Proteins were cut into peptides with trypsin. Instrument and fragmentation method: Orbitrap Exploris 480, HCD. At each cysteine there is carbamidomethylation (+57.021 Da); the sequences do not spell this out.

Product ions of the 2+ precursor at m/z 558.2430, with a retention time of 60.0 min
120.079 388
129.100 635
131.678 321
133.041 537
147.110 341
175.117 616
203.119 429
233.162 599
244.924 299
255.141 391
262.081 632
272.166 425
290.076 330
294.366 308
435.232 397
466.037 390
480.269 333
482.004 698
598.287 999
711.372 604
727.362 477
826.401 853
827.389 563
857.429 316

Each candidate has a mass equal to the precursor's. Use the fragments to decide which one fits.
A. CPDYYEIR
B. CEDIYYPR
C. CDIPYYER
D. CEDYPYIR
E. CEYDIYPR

Final answer: B, CEDIYYPR. Matched b and y ions by option: 1 for A, 7 for B, 1 for C, 4 for D and 5 for E.

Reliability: 99%
Peak assignments: 175.117: y1, 272.166: y2, 435.232: y3, 598.287: y4, 711.372: y5, 826.401: y6, 290.076: b2, 255.141: y2-NH3, 133.041: a1, 262.081: a2